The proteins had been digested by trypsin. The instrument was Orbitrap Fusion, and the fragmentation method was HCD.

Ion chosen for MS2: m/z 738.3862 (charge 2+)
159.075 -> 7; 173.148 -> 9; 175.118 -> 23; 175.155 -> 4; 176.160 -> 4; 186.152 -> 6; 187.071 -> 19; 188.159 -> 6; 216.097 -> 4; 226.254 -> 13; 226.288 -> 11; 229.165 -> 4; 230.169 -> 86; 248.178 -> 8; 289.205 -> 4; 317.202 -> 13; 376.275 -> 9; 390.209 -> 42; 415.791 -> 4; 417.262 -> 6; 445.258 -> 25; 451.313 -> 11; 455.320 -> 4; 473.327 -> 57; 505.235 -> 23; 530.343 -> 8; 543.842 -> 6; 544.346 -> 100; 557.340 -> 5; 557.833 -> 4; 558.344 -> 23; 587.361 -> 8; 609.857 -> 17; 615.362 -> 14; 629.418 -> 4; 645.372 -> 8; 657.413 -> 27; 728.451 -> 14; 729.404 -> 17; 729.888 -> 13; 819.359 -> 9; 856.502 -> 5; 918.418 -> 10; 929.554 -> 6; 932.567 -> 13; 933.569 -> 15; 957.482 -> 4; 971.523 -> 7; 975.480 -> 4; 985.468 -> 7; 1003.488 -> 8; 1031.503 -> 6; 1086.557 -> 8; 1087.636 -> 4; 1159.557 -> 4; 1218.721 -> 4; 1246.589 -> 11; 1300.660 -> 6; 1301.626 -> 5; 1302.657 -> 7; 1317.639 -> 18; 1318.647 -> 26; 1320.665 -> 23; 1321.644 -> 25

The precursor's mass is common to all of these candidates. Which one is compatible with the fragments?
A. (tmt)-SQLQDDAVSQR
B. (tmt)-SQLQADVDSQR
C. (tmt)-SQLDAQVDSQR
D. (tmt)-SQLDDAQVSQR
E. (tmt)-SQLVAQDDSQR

E. Matching the b and y ions to the spectrum gives 9 for A, 11 for B, 11 for C, 9 for D and 15 for E.

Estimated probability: 99%
Identified fragments:
* 175.12 = y1+
* 230.17 = whole tag
* 289.21 = a1+
* 317.20 = b1+
* 390.21 = y3+
* 417.26 = a2+
* 445.26 = b2+
* 505.24 = y4+
* 530.34 = a3+
* 558.34 = b3+
* 629.42 = a4+
* 657.41 = b4+
* 728.45 = b5+
* 819.36 = y7+
* 856.50 = b6+
* 918.42 = y8+
* 971.52 = b7+
* 1031.50 = y9+
* 1086.56 = b8+
* 1159.56 = y10+